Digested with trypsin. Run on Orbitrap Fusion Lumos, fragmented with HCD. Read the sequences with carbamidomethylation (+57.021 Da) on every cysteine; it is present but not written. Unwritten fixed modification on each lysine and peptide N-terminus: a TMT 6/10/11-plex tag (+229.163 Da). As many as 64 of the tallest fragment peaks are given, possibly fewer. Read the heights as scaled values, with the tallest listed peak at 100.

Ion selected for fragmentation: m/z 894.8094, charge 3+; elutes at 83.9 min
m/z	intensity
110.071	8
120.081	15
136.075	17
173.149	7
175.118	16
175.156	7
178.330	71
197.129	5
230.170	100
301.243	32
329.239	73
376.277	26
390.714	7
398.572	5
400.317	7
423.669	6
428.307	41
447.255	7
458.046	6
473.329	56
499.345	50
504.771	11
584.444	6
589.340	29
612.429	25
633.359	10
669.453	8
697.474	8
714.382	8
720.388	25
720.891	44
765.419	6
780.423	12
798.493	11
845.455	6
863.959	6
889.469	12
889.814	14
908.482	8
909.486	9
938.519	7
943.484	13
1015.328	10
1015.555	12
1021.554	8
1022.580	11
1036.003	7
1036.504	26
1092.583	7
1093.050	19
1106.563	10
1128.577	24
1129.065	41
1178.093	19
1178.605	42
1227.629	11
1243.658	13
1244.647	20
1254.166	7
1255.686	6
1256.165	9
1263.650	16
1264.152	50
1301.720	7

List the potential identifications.
VVAIGECGLDFDRLQFCPK
Estimated confidence: 99%
Competing matches: none found

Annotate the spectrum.
  376.277 y1
  473.329 y2
  633.359 y3
  780.423 y4
  390.714 y4^2+
  908.482 y5
  589.340 y7^2+
  720.388 y9^2+
  1036.003 y15^2+
  329.239 b1
  428.307 b2
  499.345 b3
  612.429 b4
  669.453 b5
  798.493 b6
  1015.555 b8
  1243.658 b10
  943.484 b15-17^2+
  301.243 a1
  400.317 a2
  120.081 imm(F)
  230.170 tag ion
  909.486 y5 M+1

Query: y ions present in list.
y1, y2, y3, y4, y5, y7, y9 and y15.

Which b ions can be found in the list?
b1, b2, b3, b4, b5, b6, b8 and b10.